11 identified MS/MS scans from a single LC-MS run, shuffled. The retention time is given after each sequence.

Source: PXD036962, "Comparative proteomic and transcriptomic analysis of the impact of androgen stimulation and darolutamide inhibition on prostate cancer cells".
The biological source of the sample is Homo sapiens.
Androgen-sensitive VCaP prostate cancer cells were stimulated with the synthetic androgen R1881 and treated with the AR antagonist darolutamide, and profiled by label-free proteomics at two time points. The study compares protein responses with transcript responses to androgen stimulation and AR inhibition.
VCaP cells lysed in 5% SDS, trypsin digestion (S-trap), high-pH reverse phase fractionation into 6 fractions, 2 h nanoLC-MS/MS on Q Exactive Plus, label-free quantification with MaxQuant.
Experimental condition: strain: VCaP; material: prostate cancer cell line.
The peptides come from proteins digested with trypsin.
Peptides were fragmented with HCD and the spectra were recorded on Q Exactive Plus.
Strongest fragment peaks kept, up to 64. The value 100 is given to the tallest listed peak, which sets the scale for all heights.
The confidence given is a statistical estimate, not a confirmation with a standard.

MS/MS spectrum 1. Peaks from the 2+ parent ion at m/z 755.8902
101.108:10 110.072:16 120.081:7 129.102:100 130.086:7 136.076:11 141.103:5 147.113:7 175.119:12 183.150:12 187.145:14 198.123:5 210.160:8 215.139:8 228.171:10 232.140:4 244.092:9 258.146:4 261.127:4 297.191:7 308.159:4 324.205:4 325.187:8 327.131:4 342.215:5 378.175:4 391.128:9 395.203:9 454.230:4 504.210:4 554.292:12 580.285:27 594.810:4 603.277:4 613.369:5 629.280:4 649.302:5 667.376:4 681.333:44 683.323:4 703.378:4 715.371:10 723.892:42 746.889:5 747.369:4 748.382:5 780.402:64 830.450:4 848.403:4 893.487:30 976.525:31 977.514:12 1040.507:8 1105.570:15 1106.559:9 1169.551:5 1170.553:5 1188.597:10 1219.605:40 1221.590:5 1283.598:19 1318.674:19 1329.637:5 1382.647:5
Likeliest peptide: KVNEM(+15.99)IVTGQYGR
Estimated confidence: 0.99
Peaks accounted for:
101.11 a(1)+
136.08 Imm-Y
175.12 y(1)+
210.16 b(2)-H2O+
228.17 b(2)+
232.14 y(2)+
258.15 int(VTG)
324.21 b(3)-H2O+
325.19 b(3)-NH3+
342.22 b(3)+
378.18 y(3)-NH3+
391.13 int(NEM(+15.99))
395.20 y(3)+
454.23 b(4)-NH3+
504.21 int(NEM(+15.99)I)
554.29 b(5)-CH4SO+
580.29 y(5)+
667.38 b(6)-CH4SO+
681.33 y(6)+
683.32 y(12)-NH3++
723.89 parent-CH4SO++
746.89 parent-H2O++
747.37 parent-NH3++
780.40 y(7)+
830.45 b(7)+
893.49 y(8)+
976.53 y(9)-CH4SO+
1105.57 y(10)-CH4SO+
1169.55 y(10)+
1170.55 y(10)+ isotope
1219.61 y(11)-CH4SO+
1283.60 y(11)+
1318.67 y(12)-CH4SO+
Retention time: 35.4 min

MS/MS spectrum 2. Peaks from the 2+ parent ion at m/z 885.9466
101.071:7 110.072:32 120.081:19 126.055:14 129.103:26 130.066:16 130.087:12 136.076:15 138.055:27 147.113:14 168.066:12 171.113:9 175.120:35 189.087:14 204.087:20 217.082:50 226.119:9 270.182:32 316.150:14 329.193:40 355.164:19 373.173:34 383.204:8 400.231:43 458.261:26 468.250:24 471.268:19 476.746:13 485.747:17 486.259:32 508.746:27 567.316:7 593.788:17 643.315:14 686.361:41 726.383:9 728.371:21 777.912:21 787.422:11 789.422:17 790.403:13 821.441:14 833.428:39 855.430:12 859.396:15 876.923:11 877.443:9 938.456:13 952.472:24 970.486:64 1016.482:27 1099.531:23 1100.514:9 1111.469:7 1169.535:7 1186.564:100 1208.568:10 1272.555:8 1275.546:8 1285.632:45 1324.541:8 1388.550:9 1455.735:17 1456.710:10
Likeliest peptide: SEVGLVSEHFSQAPQR
Estimated confidence: 0.99
Peaks accounted for:
101.07 Imm-Q
110.07 Imm-H
120.08 Imm-F
171.11 int(GL)
175.12 y(1)+
189.09 a(2)+
217.08 b(2)+
226.12 int(PQ)
270.18 int(VGL)
316.15 b(3)+
355.16 b(4)-H2O+
373.17 b(4)+
383.20 y(3)-NH3+
400.23 y(3)+
458.26 a(5)+
468.25 b(5)-H2O+
471.27 y(4)+
476.75 y(8)-H2O++
485.75 y(8)++
486.26 b(5)+
567.32 b(6)-H2O+
593.79 y(10)++
643.32 y(11)++
686.36 y(6)+
728.37 y(13)++
777.91 y(14)++
833.43 y(7)+
938.46 b(9)+
952.47 y(8)-H2O+
970.49 y(8)+
1099.53 y(9)+
1169.54 y(10)-NH3+
1186.56 y(10)+
1285.63 y(11)+
1455.74 y(13)+
Retention time: 49.1 min

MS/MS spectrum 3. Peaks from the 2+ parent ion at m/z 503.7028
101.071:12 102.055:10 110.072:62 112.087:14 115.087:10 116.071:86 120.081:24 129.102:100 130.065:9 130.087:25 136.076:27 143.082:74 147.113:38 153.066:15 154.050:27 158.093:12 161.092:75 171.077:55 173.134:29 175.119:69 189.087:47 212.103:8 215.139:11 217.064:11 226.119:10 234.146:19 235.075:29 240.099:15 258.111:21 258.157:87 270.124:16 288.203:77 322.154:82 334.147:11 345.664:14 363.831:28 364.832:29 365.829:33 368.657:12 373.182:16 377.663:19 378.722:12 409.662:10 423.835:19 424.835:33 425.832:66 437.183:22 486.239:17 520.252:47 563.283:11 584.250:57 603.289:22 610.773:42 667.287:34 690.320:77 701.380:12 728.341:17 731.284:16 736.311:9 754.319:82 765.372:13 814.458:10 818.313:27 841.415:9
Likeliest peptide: STSM(+15.99)FDM(+15.99)R
Estimated confidence: 0.99
Peaks accounted for:
112.09 Imm-R-NH3
120.08 Imm-F
158.09 y(1)-NH3+
161.09 a(2)+
171.08 b(2)-H2O+
175.12 y(1)+
189.09 b(2)+
258.11 b(3)-H2O+
258.16 y(2)-CH4SO+
322.15 y(2)+
373.18 y(3)-CH4SO+
377.66 y(6)-CH4SO++
409.66 y(6)++
437.18 y(3)+
520.25 y(4)-CH4SO+
584.25 y(4)+
667.29 y(5)-CH4SO+
731.28 y(5)+
754.32 y(6)-CH4SO+
818.31 y(6)+
Retention time: 24.9 min

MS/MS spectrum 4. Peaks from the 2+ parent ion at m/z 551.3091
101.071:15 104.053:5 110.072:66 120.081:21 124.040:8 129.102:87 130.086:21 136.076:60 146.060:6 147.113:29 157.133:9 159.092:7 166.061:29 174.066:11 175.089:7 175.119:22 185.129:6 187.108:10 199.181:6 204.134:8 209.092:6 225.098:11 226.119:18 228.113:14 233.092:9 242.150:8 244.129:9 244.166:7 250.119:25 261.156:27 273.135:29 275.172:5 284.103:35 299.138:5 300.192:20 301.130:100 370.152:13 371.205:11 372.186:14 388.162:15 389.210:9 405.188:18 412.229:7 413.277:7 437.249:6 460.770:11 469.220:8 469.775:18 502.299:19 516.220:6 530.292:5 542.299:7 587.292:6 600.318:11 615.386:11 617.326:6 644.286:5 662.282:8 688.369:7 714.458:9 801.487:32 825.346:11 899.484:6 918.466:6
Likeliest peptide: YHSVILQNK
Estimated confidence: 0.99
Peaks accounted for:
101.07 Imm-Q
110.07 Imm-H
129.10 y(1)-H2O+
130.09 y(1)-NH3+
136.08 Imm-Y
147.11 y(1)+
187.11 int(SV)
225.10 int(HS)
242.15 int(LQ)
244.13 y(2)-NH3+
261.16 y(2)+
273.14 a(2)+
300.19 int(SVI)
301.13 b(2)+
370.15 b(3)-H2O+
371.21 y(3)-H2O+
372.19 y(3)-NH3+
388.16 b(3)+
389.21 y(3)+
412.23 b(7)-H2O++
413.28 int(SVIL)
437.25 int(HSVI)
460.77 y(8)-H2O++
469.22 b(4)-H2O+
469.78 y(8)++
502.30 y(4)+
542.30 parent-H2O++
600.32 b(5)+
615.39 y(5)+
714.46 y(6)+
801.49 y(7)+
Retention time: 32.5 min

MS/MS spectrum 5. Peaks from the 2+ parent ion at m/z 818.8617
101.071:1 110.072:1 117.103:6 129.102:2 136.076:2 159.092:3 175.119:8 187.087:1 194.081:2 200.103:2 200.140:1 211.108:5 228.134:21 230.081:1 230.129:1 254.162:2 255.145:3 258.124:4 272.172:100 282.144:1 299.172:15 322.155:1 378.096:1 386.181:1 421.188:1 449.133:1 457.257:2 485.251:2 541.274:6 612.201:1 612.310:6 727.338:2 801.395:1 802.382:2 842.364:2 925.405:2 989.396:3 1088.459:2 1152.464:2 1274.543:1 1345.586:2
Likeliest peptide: VQAWYM(+15.99)DDAPGDPR
Estimated confidence: 0.99
Peaks accounted for:
101.07 Imm-Q
136.08 Imm-Y
159.09 Imm-W
175.12 y(1)+
200.10 int(QA)
200.14 a(2)+
211.11 b(2)-NH3+
228.13 b(2)+
230.13 int(AW-CO)
254.16 y(2)-H2O+
255.15 y(2)-NH3+
258.12 int(AW)
272.17 y(2)+
282.14 b(3)-NH3+
299.17 b(3)+
378.10 int(M(+15.99)DD)
386.18 int(QAW)
421.19 int(AWY)
449.13 int(M(+15.99)DDA)
457.26 a(4)+
485.25 b(4)+
541.27 y(5)+
612.31 y(6)+
727.34 y(7)+
842.36 y(8)+
925.41 y(9)-CH4SO+
989.40 y(9)+
1088.46 y(10)-CH4SO+
1152.46 y(10)+
1274.54 y(11)-CH4SO+
1345.59 y(12)-CH4SO+
Retention time: 49.9 min

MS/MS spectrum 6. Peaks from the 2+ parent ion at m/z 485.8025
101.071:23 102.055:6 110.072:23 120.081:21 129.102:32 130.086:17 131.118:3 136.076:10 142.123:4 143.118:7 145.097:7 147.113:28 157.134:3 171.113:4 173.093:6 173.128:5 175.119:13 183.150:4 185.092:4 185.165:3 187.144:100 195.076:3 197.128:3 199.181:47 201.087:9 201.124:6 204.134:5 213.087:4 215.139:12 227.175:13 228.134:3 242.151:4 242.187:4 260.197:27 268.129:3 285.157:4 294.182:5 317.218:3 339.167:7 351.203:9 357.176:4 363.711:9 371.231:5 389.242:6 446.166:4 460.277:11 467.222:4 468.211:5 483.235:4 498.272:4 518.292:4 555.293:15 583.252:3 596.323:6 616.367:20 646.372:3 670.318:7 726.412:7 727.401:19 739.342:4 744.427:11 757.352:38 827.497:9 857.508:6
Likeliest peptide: LLQGVAELK
Estimated confidence: 0.99
Peaks accounted for:
101.07 Imm-Q
102.06 Imm-E
129.10 y(1)-H2O+
130.09 y(1)-NH3+
147.11 y(1)+
199.18 a(2)+
227.18 b(2)+
228.13 int(GVA)
242.19 y(2)-H2O+
260.20 y(2)+
285.16 int(QGV)
357.18 int(GVAE)
363.71 y(7)-H2O++
371.23 y(3)-H2O+
389.24 y(3)+
460.28 y(4)+
616.37 y(6)+
726.41 y(7)-H2O+
727.40 y(7)-NH3+
744.43 y(7)+
857.51 y(8)+
Retention time: 54.4 min

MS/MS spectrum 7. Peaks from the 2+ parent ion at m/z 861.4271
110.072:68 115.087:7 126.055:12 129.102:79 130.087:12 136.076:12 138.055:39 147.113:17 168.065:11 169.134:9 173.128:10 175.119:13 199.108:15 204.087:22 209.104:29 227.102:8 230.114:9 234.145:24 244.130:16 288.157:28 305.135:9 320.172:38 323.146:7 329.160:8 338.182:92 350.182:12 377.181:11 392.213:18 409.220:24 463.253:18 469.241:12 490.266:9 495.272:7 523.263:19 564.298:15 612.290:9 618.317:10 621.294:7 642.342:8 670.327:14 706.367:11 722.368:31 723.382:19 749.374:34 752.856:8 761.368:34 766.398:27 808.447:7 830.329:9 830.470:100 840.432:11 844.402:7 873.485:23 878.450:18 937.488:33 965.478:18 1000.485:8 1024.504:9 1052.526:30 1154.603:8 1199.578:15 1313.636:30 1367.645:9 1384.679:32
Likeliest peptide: SIHANFSSGVGTTAASSK
Estimated confidence: 0.99
Peaks accounted for:
110.07 Imm-H
129.10 y(1)-H2O+
130.09 y(1)-NH3+
147.11 y(1)+
173.13 a(2)+
209.10 int(HA)
230.11 int(AAS)
234.15 y(2)+
244.13 int(SGV)
320.17 b(3)-H2O+
323.15 int(HAN)
338.18 b(3)+
392.21 y(4)+
409.22 b(4)+
463.25 y(5)+
523.26 b(5)+
564.30 y(6)+
621.29 b(13)-H2O++
670.33 b(6)+
722.37 y(8)+
752.86 y(16)-NH3++
761.37 y(16)++
844.40 b(8)+
878.45 y(10)+
965.48 y(11)+
1000.49 b(10)+
1052.53 y(12)+
1199.58 y(13)+
1313.64 y(14)+
1367.65 y(15)-NH3+
1384.68 y(15)+
Retention time: 37.9 min

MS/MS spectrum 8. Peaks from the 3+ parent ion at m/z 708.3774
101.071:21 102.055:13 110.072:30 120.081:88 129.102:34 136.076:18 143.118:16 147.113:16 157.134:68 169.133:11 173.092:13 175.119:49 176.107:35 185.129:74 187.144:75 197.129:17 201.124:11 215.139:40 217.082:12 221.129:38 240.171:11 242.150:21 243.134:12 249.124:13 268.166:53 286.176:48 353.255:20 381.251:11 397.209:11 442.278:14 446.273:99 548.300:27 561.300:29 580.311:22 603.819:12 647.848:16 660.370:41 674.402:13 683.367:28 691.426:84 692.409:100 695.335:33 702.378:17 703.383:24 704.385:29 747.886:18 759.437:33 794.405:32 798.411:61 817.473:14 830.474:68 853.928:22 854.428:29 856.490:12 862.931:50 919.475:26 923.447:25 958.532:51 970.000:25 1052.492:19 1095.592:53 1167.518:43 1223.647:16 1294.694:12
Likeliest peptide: LATLETEAAQHQAVVDGLTR
Estimated confidence: 0.99
Peaks accounted for:
101.07 Imm-Q
102.06 Imm-E
110.07 Imm-H
157.13 a(2)+
173.09 int(AT)
175.12 y(1)+
185.13 b(2)+
187.14 int(TL-CO)
197.13 int(TL-H2O)
215.14 int(TL)
243.13 int(LE)
268.17 b(3)-H2O+
286.18 b(3)+
381.25 b(4)-H2O+
446.27 y(4)+
548.30 y(10)++
561.30 y(5)+
603.82 y(11)-NH3++
647.85 y(12)++
660.37 y(6)+
683.37 y(13)++
702.38 parent-H2O+++
747.89 y(14)++
759.44 y(7)+
798.41 y(15)++
830.47 y(8)+
853.93 y(16)-H2O++
854.43 y(16)-H2O++ isotope
862.93 y(16)++
919.48 y(17)++
958.53 y(9)+
970.00 y(18)++
1095.59 y(10)+
1223.65 y(11)+
1294.69 y(12)+
Retention time: 58.6 min

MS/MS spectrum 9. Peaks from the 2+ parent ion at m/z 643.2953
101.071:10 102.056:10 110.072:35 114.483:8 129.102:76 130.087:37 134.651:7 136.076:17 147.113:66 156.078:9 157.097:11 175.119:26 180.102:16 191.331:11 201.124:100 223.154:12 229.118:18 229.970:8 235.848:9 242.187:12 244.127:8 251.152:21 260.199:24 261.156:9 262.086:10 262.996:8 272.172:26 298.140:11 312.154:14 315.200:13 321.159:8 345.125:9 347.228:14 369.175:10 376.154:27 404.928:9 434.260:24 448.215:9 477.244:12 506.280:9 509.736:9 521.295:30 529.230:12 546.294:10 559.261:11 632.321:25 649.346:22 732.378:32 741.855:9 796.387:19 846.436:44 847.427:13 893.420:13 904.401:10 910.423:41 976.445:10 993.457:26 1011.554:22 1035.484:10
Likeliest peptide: DLM(+15.99)NM(+15.99)QSSSLK
Estimated confidence: 0.99
Peaks accounted for:
101.07 Imm-Q
129.10 y(1)-H2O+
130.09 y(1)-NH3+
147.11 y(1)+
201.12 a(2)+
229.12 b(2)+
242.19 y(2)-H2O+
260.20 y(2)+
262.09 int(M(+15.99)N)
312.15 b(3)-CH4SO+
347.23 y(3)+
376.15 b(3)+
434.26 y(4)+
521.30 y(5)+
529.23 y(9)++
632.32 y(6)-NH3+
649.35 y(6)+
796.39 y(7)+
846.44 y(8)-CH4SO+
893.42 y(8)-NH3+
910.42 y(8)+
Retention time: 28.1 min

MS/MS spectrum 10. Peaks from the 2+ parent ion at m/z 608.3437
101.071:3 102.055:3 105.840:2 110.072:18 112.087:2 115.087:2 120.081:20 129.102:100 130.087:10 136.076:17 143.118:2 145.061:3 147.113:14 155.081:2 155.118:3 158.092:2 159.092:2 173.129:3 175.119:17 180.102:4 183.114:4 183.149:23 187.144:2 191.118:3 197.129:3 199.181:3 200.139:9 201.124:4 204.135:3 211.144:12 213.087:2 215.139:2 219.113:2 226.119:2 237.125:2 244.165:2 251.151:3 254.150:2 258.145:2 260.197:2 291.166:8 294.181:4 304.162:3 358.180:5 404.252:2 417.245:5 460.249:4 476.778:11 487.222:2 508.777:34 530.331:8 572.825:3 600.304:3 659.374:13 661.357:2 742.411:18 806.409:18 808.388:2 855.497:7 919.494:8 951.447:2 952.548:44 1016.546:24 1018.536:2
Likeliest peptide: AKPLM(+15.99)ELIER
Estimated confidence: 0.99
Peaks accounted for:
102.06 Imm-E
112.09 Imm-R-NH3
158.09 y(1)-NH3+
175.12 y(1)+
183.11 b(2)-NH3+
200.14 b(2)+
304.16 y(2)+
358.18 int(PLM(+15.99))
417.25 y(3)+
460.25 y(7)++
476.78 y(8)-CH4SO++
487.22 int(PLM(+15.99)E)
508.78 y(8)++
530.33 y(4)+
572.83 y(9)++
600.30 int(PLM(+15.99)EL)
659.37 y(5)+
742.41 y(6)-CH4SO+
806.41 y(6)+
855.50 y(7)-CH4SO+
919.49 y(7)+
952.55 y(8)-CH4SO+
1016.55 y(8)+
Retention time: 47.5 min

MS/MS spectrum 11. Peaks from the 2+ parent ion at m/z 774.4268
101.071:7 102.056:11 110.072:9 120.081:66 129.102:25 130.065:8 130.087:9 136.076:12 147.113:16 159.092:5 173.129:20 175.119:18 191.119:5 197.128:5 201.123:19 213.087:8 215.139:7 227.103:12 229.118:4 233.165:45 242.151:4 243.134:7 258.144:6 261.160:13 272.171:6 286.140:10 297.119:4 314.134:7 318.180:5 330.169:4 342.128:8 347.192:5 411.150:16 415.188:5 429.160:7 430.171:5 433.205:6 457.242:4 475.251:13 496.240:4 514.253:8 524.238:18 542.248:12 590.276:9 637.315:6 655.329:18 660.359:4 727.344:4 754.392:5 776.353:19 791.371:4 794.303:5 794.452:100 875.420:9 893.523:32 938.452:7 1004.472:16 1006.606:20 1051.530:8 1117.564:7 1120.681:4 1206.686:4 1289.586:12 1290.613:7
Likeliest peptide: DPESLLVPAPLSGPR
Estimated confidence: 0.99
Peaks accounted for:
102.06 Imm-E
175.12 y(1)+
213.09 b(2)+
258.14 int(LSG)
272.17 y(2)+
314.13 a(3)+
330.17 int(ESL)
342.13 b(3)+
411.15 b(4)-H2O+
429.16 b(4)+
514.25 a(5)+
524.24 b(5)-H2O+
542.25 b(5)+
637.32 b(6)-H2O+
655.33 b(6)+
754.39 b(7)+
794.45 y(8)+
893.52 y(9)+
1006.61 y(10)+
Retention time: 76.5 min